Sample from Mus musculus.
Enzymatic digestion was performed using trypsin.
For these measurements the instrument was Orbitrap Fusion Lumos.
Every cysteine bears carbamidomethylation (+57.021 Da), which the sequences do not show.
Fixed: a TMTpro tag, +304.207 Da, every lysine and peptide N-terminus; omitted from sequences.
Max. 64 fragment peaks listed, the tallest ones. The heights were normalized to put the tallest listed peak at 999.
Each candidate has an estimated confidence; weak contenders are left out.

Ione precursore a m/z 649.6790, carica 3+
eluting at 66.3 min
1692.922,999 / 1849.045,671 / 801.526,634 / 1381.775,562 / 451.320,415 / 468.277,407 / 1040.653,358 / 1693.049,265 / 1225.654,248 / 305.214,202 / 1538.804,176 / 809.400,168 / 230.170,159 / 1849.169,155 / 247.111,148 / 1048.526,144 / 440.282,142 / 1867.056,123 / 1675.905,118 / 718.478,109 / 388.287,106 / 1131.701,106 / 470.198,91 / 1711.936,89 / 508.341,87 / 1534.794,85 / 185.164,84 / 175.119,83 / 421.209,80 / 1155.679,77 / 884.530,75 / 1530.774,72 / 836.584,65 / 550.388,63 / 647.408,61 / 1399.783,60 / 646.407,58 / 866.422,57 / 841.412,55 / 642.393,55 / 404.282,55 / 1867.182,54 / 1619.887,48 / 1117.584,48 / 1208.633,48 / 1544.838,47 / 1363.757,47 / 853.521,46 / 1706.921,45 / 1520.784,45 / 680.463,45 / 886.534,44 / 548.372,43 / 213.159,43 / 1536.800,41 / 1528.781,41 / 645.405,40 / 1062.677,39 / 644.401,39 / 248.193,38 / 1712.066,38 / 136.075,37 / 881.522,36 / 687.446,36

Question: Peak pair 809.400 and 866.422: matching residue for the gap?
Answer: The observed gap, 57.022, agrees with the residue mass of glycine (G), 57.021.

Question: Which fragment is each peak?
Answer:
mz,ion
175.119,y1
801.526,y4
468.277,b1
809.400,b4
866.422,b5
687.446,y3-NH3
1040.653,y7-H3PO4
1155.679,y8-H3PO4
1381.775,y10-H3PO4
1048.526,b7-H3PO4
440.282,a1
136.075,imm Y
305.214,whole tag

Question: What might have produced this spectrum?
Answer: YPEDGLS[+79.9663]PPKR, confident

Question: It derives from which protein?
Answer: Bromodomain adjacent to zinc finger domain protein 2A (Baz2a, Q91YE5), residues 1761 to 1771.

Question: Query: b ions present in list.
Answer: b1, b4 and b5.